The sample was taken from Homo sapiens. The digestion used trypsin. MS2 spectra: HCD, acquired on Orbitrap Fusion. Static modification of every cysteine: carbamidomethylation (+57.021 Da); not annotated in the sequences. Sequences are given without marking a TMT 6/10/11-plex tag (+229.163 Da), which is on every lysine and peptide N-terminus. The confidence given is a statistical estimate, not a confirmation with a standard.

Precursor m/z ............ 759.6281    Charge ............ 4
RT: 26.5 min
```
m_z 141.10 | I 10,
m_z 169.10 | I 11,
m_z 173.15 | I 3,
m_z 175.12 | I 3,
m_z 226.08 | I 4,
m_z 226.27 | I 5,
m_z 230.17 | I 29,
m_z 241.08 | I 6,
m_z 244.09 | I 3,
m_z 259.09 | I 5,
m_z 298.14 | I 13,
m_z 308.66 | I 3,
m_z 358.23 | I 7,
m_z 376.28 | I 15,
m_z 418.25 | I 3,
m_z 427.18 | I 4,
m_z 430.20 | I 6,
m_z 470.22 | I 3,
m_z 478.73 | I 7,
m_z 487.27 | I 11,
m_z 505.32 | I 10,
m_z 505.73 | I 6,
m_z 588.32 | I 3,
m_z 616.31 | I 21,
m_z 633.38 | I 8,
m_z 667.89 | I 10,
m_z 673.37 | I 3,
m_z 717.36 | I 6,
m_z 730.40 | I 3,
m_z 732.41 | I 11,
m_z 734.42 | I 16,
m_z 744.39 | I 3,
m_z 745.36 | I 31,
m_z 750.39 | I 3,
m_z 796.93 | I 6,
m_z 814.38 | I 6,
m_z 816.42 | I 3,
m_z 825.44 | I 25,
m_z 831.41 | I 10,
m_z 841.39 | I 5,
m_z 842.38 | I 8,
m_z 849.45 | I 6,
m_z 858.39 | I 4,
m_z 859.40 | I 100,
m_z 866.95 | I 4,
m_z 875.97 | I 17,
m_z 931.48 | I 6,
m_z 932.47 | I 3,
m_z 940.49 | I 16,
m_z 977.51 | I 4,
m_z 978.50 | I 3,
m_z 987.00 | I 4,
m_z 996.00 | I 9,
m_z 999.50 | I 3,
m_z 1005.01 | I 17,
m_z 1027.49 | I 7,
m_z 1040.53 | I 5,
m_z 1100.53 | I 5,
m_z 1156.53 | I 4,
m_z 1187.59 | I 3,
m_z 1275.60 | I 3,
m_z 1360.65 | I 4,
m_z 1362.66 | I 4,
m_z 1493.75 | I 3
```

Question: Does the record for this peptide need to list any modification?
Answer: Modifications to report: none.

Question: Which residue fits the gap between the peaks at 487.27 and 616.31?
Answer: The observed gap, 129.04, agrees with the residue mass of glutamate (E), 129.04.

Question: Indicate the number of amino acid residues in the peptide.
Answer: 20 amino acid residues.

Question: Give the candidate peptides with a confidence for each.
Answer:
1. QEEENPAEETGEEKQDTQEK	near certain

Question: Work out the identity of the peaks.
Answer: 859.40 -> b5; 745.36 -> b4; 230.17 -> intact tag; 825.44 -> y10^2; 616.31 -> b3; 875.97 -> y11^2; 1005.01 -> y13^2; 940.49 -> y12^2; 734.42 -> y4; 376.28 -> y1; 298.14 -> internal PAE; 487.27 -> b2; 169.10 -> internal PA; 732.41 -> y8^2; 831.41 -> a5; 505.32 -> y2; 141.10 -> internal PA-CO; 667.89 -> y7^2; 996.00 -> y13-H2O^2; 842.38 -> b5-NH3; 633.38 -> y3; 358.23 -> b1; 1027.49 -> b7; 849.45 -> y5; 931.48 -> y12-H2O^2; 796.93 -> y9^2; 241.08 -> internal EE-H2O; 717.36 -> a4; 259.09 -> internal EE; 1040.53 -> y14^2; 841.39 -> b5-H2O; 1156.53 -> b8; 977.51 -> y6; 226.08 -> internal EN-H2O; 866.95 -> y11-H2O^2; 427.18 -> internal PAEE; 244.09 -> internal EN; 999.50 -> a7; 673.37 -> internal GEEK; 588.32 -> a3

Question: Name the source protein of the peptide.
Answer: Alpha-endosulfine (ENSA, O43768), residues 5 to 24.